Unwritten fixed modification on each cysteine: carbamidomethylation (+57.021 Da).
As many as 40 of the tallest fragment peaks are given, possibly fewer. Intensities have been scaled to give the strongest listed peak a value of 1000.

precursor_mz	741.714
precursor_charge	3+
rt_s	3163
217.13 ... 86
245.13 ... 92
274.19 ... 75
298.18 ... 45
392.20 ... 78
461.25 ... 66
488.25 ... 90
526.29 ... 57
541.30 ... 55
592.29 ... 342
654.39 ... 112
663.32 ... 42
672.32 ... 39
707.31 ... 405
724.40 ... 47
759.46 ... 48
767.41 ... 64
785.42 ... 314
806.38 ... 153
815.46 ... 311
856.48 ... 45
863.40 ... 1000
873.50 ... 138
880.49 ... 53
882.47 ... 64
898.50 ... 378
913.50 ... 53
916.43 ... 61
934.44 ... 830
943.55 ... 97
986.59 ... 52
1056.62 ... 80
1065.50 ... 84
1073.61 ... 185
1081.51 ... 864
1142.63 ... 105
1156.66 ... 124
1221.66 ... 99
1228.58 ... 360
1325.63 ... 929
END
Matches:
  IMKDPSLIPFFAGVDMASQR (0.99)
Modifications: none | Chemical formula: C100H159N25O28S2 | Monoisotopic mass: 2222.1228 Da | Backbone bonds with an ion: 12 of 19 | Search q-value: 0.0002 | From protein: Group 1 truncated hemoglobin (PPAR00522_LOCUS21162, A0A7S0VKG0) | Precursor neutral mass: 2222.120 Da | Residues whose order the peaks leave open: I1-M2, K3-D4, P5-L7, A17-R20
Annotated peaks: 461.25 y4; 592.29 y5 +M; 707.31 y6 +D; 806.38 y7 +V; 863.40 y8 +G; 934.44 y9 +A; 1081.51 y10 +F; 1228.58 y11 +F; 1325.63 y12 +P; 663.32 y12 2+; 245.13 b2 +IM; 488.25 b4 +KD; 785.42 b7 +PSL; 898.50 b8 +I; 1142.63 b10 +PF; 916.43 y9-H2O; 767.41 b7-H2O; 880.49 b8-H2O; 217.13 a2; 298.18 int(PSL); 392.20 int(PFF)

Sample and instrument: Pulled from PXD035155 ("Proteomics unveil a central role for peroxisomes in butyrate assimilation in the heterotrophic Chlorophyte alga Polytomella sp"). Taxonomy: Polytomella sp. SAG 198.80. The sample: strain: SAG 198.80; material: cells; medium: HBP medium with butyrate (1 gC/L); time: exponential growth phase. The proteins underwent trypsin digestion. Instrument used: Q Exactive HF.